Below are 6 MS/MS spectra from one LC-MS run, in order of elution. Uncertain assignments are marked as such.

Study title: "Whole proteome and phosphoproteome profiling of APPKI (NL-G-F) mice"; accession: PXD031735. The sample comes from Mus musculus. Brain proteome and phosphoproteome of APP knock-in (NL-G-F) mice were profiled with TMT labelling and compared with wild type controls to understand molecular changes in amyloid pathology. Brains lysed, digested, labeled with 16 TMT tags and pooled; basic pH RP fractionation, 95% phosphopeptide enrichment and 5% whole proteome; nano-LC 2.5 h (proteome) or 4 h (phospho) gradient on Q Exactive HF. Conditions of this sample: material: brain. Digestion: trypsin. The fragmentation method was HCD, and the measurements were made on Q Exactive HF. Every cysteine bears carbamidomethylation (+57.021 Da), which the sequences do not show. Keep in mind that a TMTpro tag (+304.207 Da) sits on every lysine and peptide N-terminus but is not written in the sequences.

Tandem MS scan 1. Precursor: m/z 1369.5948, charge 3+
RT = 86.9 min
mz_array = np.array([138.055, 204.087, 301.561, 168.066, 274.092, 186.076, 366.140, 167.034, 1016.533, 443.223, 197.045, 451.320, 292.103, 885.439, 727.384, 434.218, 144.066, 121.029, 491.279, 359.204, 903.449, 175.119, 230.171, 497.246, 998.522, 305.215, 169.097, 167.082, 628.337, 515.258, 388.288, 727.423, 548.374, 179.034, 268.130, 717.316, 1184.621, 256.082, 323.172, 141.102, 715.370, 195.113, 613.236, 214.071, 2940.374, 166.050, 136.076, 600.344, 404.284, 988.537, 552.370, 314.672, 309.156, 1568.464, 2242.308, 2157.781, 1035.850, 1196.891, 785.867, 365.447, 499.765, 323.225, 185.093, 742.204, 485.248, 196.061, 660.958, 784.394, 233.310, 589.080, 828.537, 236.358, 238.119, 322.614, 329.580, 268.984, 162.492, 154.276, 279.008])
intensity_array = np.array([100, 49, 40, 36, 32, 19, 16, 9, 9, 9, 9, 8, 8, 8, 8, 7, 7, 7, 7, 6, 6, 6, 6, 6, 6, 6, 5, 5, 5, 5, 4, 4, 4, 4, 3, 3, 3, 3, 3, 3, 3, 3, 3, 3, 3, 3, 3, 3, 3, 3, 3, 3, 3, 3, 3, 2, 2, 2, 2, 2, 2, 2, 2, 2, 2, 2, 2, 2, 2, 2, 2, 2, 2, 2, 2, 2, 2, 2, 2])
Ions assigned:
175.12	y1+ +R
359.20	y3+ +PS
613.24	y5+ +SS[+79.9663]
491.28	b2+ +GE
628.34	b3+ +H
314.67	b3++
715.37	b4+ +S
903.45	b6+ +ST
1016.53	b7+ +L
1184.62	b9+ +PA
515.26	y5-H3PO4+
717.32	y7-H3PO4+
784.39	b5-H2O+
885.44	b6-H2O+
443.22	b6-H2O++
998.52	b7-H2O+
499.77	b7-H2O++
600.34	a3+
988.54	a7+
136.08	imm. Y
305.22	intact tag
Peptide matches:
1. GEHSSTLPAS[+79.9663]TPSYTSGTSPTSLSSLEEDSDSS[+79.9663]PSR as its M+1 isotope | 30%
2. GEHSSTLPAST[+79.9663]PSYTSGTSPTSLSSLEEDSDS[+79.9663]SPSR as its M+1 isotope | 15%
3. GEHSSTLPASTPSYTSGTS[+79.9663]PTSLSSLEEDSDS[+79.9663]SPSR as its M+1 isotope | 10%
4. GEHSSTLPAS[+79.9663]TPSYTSGTSPTSLSSLEEDSDS[+79.9663]SPSR as its M+1 isotope | 5%
Localization is not certain.

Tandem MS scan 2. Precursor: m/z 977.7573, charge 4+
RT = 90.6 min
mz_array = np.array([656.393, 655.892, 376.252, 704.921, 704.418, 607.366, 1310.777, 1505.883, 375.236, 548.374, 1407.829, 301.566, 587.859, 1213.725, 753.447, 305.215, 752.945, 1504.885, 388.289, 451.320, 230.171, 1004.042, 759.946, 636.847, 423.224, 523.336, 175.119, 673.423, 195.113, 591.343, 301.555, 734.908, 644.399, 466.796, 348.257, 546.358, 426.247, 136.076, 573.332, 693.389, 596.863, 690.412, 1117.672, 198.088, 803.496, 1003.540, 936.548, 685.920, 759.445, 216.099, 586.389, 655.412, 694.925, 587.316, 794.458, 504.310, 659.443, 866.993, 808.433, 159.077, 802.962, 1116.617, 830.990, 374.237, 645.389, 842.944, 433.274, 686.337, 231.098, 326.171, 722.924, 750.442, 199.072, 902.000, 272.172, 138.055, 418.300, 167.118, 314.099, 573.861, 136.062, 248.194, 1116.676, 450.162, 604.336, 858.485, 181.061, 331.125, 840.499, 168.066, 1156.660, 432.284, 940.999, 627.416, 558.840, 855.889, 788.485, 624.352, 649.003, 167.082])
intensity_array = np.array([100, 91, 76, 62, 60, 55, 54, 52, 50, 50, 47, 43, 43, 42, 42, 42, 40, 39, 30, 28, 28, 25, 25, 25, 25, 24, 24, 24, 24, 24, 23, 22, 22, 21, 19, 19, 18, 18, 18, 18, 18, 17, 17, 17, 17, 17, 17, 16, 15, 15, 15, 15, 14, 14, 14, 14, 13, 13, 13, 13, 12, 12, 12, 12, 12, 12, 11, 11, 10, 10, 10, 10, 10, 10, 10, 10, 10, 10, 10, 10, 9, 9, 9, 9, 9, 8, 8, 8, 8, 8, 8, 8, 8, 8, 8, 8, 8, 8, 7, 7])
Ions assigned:
175.12	y1+ +R
375.24	y3+ +LS
587.32	y5+ +PD
1116.68	y7+ +PK
558.84	y7++
1213.73	y8+ +P
607.37	y8++
1310.78	y9+ +P
655.89	y9++
1407.83	y10+ +P
704.42	y10++
1504.89	y11+ +P
752.95	y11++
432.28	b3-H3PO4++
636.85	b6-H3PO4++
693.39	b7-H3PO4++
326.17	int(PDL)
627.42	int(PPK)
645.39	int(KPD)
936.55	int(PPPKPD)
305.22	intact tag
656.39	y9++ isotope
704.92	y10++ isotope
753.45	y11++ isotope
1117.67	y7+ isotope
1505.88	y11+ isotope
Peptide matches:
1. S[+79.9663]KGS[+79.9663]LEITESQSADAEPPPPPKPDLSR as its M+2 isotope | 85%

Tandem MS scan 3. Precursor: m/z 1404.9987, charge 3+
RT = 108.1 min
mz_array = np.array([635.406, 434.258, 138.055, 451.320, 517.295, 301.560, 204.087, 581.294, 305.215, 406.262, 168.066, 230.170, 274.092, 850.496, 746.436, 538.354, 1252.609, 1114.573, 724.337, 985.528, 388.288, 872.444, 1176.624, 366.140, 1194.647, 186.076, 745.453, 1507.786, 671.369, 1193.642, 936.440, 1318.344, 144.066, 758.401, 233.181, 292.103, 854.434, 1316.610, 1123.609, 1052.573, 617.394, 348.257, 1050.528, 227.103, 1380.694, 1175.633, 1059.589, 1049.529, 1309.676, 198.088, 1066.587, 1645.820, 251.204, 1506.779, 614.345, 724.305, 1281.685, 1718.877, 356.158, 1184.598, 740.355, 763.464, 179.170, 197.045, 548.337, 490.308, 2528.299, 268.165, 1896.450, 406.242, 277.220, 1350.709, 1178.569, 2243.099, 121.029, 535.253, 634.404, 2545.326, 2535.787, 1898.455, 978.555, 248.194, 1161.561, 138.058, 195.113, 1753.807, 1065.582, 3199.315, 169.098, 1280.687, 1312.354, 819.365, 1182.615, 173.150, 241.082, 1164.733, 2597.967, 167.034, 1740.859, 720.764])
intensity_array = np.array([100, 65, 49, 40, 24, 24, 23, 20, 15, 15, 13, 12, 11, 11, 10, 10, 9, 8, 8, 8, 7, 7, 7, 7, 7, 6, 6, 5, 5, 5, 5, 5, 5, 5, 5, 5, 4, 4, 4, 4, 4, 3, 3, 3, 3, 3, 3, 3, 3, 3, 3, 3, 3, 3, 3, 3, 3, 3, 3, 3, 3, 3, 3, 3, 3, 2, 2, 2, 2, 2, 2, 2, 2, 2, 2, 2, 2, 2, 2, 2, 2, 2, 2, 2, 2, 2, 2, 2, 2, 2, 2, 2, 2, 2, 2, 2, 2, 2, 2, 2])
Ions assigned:
451.32	y1+ +K
538.35	y2+ +S
635.41	y3+ +P
763.46	y4+ +Q
850.50	y5+ +S
978.56	y6+ +Q
1065.58	y7+ +S
1193.64	y8+ +Q
434.26	b1+ +E
581.29	b2+ +M[+15.9949]
936.44	b6+
1049.53	b7+ +I
1178.57	b8+ +E
617.39	y3-H2O+
745.45	y4-H2O+
746.44	y4-NH3+
1175.63	y8-H2O+
1176.62	y8-NH3+
517.30	b2-CH4SO+
614.35	b3-CH4SO+
671.37	b4-CH4SO+
758.40	b5-CH4SO+
872.44	b6-CH4SO+
985.53	b7-CH4SO+
1114.57	b8-CH4SO+
406.26	a1+
169.10	int(PA)
227.10	int(PE)
268.17	int(PAV)
356.16	int(PGSN)
740.36	int(PEVEER)
305.22	intact tag
1050.53	b7+ isotope
1066.59	y7+ isotope
1194.65	y8+ isotope
Peptide matches:
1. EM[+15.9949]PGSNIESS[+79.9663]PEVEERPAVLS[+79.9663]ALDQSQSQPSK as its M+2 isotope | 40%
2. EM[+15.9949]PGSNIES[+79.9663]S[+79.9663]PEVEERPAVLSALDQSQSQPSK as its M+2 isotope | 35%
3. EM[+15.9949]PGSNIES[+79.9663]SPEVEERPAVLS[+79.9663]ALDQSQSQPSK as its M+2 isotope | 15%
Localization is not certain.

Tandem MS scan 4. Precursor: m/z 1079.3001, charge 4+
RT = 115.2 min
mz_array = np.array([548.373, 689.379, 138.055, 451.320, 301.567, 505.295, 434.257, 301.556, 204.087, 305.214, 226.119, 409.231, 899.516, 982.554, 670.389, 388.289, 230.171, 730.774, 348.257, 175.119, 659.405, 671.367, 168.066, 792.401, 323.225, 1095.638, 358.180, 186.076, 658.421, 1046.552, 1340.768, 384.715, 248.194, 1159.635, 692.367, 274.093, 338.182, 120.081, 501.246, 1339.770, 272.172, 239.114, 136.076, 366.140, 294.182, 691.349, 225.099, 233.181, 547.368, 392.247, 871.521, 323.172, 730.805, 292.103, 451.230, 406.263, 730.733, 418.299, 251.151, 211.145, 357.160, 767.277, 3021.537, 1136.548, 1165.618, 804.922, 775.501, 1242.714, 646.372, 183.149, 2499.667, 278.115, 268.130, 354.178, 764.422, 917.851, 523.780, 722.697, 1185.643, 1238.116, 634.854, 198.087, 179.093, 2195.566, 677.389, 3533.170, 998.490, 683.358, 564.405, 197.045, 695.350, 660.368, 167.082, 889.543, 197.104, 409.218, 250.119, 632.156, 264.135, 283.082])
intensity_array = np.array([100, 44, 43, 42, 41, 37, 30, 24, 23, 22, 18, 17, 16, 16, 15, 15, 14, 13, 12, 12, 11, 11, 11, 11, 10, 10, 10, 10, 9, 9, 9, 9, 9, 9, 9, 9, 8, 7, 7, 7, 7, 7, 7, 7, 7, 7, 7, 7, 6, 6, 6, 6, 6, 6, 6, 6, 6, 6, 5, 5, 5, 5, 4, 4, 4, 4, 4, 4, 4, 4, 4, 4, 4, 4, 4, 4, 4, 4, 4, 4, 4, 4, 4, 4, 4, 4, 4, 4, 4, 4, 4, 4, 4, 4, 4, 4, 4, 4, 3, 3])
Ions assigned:
451.32	y1+ +K
548.37	y2+ +P
775.50	y4+ +VQ
889.54	y5+ +N
1242.71	y8+ +PQQ
1339.77	y9+ +P
670.39	y9++
434.26	b1+ +E
505.30	b2+ +A
689.38	b4+ +PS
899.52	b6+ +PL
1046.55	b7+ +M[+15.9949]
1159.64	b8+ +I
692.37	b10++ +HS
804.92	b12++ +PQ
658.42	y3-H2O+
659.41	y3-NH3+
671.37	b4-H2O+
982.55	b7-CH4SO+
1095.64	b8-CH4SO+
683.36	b10-H2O++
406.26	a1+
871.52	a6+
323.17	int(PPQ)
338.18	int(IHS)
354.18	int(PQQ)
357.16	int(PQM)
358.18	int(PLM[+15.9949])
451.23	int(PPQQ)
501.25	int(PQFQ)
695.35	int(PQQNVQ)
120.08	imm. F
305.21	intact tag
1340.77	y9+ isotope
Peptide matches:
1. EAPSPLM[+15.9949]IHSPQMPQFQSLTHQS[+79.9663]PPQQNVQPK as its M+2 isotope | 55%
2. EAPSPLM[+15.9949]IHSPQMPQFQS[+79.9663]LTHQSPPQQNVQPK as its M+2 isotope | 15%
3. EAPSPLM[+15.9949]IHSPQMPQFQSLT[+79.9663]HQSPPQQNVQPK as its M+2 isotope | 10%
4. EAPSPLM[+15.9949]IHS[+79.9663]PQMPQFQSLTHQSPPQQNVQPK as its M+2 isotope | 5%
Localization is not certain.

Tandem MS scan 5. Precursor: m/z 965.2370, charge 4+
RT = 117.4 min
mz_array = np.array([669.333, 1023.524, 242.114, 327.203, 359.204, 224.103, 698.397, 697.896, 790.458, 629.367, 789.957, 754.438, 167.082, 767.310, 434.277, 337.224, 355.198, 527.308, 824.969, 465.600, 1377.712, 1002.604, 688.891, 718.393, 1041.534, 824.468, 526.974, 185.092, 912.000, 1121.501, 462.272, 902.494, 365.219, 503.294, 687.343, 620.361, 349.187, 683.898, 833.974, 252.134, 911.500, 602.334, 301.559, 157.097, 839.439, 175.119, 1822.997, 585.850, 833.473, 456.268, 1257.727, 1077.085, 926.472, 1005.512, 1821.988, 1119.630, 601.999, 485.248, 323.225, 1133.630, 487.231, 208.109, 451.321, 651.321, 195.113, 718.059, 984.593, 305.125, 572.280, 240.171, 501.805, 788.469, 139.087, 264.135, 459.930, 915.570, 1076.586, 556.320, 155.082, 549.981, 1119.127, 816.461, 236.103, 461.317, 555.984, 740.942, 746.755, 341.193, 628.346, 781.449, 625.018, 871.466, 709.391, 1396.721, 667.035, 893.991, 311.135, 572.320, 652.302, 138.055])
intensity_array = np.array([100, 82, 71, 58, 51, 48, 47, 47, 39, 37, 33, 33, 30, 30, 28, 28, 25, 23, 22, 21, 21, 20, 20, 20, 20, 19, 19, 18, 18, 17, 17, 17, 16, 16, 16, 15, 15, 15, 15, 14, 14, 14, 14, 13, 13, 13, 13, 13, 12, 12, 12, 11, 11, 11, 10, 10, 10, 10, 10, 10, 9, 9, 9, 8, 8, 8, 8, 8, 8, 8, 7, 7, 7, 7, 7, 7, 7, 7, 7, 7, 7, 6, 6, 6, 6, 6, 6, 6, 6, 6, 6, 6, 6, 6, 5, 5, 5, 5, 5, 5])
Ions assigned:
175.12	y1+ +R
359.20	y3+ +PS
767.31	y7+
1121.50	y11+
461.32	b1+ +R
915.57	b5+
1002.60	b6+ +S
501.81	b6++
585.85	b8++ +PA
1257.73	b9+ +S
629.37	b9++
697.90	b10++ +H
465.60	b10+++
754.44	b11++ +L
503.29	b11+++
789.96	b12++ +A
526.97	b12+++
833.47	b13++ +S
555.98	b13+++
341.19	y3-H2O+
485.25	y5-H3PO4+
572.28	y6-H3PO4+
669.33	y7-H3PO4+
839.44	y9-H3PO4+
926.47	y10-H3PO4+
1023.52	y11-H3PO4+
1377.71	y15-H3PO4+
871.47	y19-H3PO4++
984.59	b6-H2O+
620.36	b9-H2O++
688.89	b10-H2O++
781.45	b12-NH3++
824.47	b13-H2O++
1821.99	b15-H3PO4+
911.50	b15-H3PO4++
155.08	int(PG)
157.10	int(SP-CO)
167.08	int(SP-H2O)
185.09	int(SP)
195.11	int(PP)
224.10	int(PSG-H2O)
242.11	int(PSG)
252.13	int(PPG)
349.19	int(PPPG)
355.20	int(GLPS)
365.22	int(PPGL)
462.27	int(PPPGL)
527.31	b12+++ isotope
556.32	b13+++ isotope
698.40	b10++ isotope
790.46	b12++ isotope
824.97	b13-H2O++ isotope
833.97	b13++ isotope
912.00	b15-H3PO4++ isotope
1823.00	b15-H3PO4+ isotope
Peptide matches:
1. RLNNLSPASHLASSS[+79.9663]PPPGLPSGLPSGLPSGS[+79.9663]PSR as its M+2 isotope | 70%
2. RLNNLSPASHLAS[+79.9663]SSPPPGLPSGLPSGLPSGS[+79.9663]PSR as its M+2 isotope | 15%
3. RLNNLSPASHLASS[+79.9663]SPPPGLPSGLPSGLPSGS[+79.9663]PSR as its M+2 isotope | 15%
Localization is not certain.

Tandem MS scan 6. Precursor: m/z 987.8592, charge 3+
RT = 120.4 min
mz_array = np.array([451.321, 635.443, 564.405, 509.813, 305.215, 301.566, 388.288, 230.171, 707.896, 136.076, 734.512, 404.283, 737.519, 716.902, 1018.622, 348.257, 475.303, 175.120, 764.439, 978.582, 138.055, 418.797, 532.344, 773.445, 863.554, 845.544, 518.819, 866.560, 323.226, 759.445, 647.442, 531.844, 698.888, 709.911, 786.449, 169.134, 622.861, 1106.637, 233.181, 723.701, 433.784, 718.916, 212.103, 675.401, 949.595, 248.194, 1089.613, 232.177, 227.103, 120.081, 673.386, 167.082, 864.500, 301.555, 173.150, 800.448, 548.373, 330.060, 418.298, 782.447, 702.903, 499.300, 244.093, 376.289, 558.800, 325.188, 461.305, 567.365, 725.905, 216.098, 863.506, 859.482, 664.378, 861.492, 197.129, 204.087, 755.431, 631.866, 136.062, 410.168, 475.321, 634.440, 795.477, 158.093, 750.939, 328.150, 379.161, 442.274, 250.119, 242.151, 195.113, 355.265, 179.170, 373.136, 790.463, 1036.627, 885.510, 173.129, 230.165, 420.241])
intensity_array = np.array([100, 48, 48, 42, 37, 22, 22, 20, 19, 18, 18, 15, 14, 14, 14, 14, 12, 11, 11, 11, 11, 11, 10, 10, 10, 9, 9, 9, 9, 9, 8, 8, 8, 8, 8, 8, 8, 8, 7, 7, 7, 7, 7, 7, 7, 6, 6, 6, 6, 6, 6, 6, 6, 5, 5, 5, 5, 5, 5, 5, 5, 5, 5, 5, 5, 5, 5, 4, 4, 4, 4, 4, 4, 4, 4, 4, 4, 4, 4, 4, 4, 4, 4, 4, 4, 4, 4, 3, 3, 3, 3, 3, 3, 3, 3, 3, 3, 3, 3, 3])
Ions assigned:
451.32	y1+ +K
564.41	y2+ +L
635.44	y3+ +A
734.51	y4+ +V
863.55	y5+ +E
978.58	y6+ +D
1106.64	y7+ +Q
737.52	b1+ +K
866.56	b2+ +E
433.78	b2++
845.54	y5-H2O+
1089.61	y7-NH3+
949.60	b3-H3PO4+
475.30	b3-H3PO4++
1036.63	b4-H3PO4+
518.82	b4-H3PO4++
558.80	b4-H2O++
631.87	b6-H3PO4++
328.15	int(PET)
373.14	int(QDE)
305.22	intact tag
Peptide matches:
1. KET[+79.9663]SPETS[+79.9663]LIQDEVALK as its M+1 isotope | 40%
2. KET[+79.9663]SPET[+79.9663]SLIQDEVALK as its M+1 isotope | 40%
3. KETS[+79.9663]PETS[+79.9663]LIQDEVALK as its M+1 isotope | 5%
4. KETS[+79.9663]PET[+79.9663]SLIQDEVALK as its M+1 isotope | 5%
Localization is not certain.